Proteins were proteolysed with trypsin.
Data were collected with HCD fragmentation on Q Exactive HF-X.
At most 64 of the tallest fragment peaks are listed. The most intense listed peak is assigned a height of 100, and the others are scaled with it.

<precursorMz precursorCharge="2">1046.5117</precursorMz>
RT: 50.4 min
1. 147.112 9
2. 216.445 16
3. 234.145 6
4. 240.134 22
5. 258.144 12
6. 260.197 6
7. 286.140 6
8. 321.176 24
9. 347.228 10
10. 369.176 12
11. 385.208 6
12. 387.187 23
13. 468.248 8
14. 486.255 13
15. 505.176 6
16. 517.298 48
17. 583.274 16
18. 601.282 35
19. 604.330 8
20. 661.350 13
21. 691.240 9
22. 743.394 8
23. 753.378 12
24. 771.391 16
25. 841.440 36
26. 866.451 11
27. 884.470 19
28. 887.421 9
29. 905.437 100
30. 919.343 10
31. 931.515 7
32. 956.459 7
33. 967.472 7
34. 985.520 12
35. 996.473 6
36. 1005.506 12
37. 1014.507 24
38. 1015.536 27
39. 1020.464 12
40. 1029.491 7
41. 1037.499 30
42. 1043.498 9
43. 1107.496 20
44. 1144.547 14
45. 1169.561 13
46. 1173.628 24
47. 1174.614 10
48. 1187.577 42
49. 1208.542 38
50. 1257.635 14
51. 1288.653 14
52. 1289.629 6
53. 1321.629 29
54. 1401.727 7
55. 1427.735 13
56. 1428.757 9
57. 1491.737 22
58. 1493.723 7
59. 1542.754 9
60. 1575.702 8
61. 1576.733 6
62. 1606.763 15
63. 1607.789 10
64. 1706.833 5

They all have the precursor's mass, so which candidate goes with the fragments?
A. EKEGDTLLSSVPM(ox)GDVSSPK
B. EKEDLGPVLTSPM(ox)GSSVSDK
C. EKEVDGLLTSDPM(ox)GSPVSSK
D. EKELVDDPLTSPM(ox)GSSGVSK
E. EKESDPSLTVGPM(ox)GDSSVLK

Option C.

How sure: 99%
Annotated peaks:
mz,ion
147.11,y1
234.15,y2
240.13,b2-18
258.14,b2
286.14,int(DGL)
321.18,y3
369.18,b3-18
385.21,int(VDGL)
387.19,b3
468.25,b4-18
486.26,b4
517.30,y5
583.27,b5-18
601.28,b5
604.33,y6
661.35,y7
743.39,a7
753.38,b7-18
771.39,b7
841.44,y9-64
884.47,b8
887.42,y9-18
905.44,y9
985.52,b9
1014.51,parent-64^2+
1020.46,y10
1037.50,parent-18^2+
1043.50,y11-64
1107.50,y11
1144.55,y12-64
1169.56,b11-18
1187.58,b11
1208.54,y12
1257.64,y13-64
1321.63,y13
1427.74,y15-64
1491.74,y15
1542.75,y16-64
1606.76,y16